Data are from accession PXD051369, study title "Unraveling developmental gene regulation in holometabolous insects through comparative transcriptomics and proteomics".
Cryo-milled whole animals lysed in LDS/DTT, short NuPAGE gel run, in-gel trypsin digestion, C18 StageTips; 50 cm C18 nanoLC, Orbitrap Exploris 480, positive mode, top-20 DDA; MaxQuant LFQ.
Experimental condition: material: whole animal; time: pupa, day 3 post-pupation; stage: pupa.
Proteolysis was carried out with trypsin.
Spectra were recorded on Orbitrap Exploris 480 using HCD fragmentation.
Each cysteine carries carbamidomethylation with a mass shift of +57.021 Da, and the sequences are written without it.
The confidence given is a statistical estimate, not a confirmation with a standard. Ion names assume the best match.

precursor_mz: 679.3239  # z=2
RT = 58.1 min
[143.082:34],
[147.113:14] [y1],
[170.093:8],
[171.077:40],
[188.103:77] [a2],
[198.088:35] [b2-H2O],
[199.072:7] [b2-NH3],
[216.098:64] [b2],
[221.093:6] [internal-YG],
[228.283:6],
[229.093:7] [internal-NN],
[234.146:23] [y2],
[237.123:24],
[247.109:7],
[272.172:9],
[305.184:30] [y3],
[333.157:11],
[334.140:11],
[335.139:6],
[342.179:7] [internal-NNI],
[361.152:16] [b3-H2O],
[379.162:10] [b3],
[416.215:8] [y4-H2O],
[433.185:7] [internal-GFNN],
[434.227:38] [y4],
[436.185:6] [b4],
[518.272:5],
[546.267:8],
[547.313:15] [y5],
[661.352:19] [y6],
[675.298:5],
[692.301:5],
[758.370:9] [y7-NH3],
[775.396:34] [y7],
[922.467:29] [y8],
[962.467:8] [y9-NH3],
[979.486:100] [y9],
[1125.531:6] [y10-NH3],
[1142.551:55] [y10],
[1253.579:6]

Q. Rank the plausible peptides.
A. NTYGFNNIEASK (0.99)

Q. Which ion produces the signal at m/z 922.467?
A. m/z 922.467, ion y8, the last 8 residues (FNNIEASK), charge 1+.

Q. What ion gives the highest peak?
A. m/z 979.486 = y9; the last 9 residues (GFNNIEASK), charge 1+.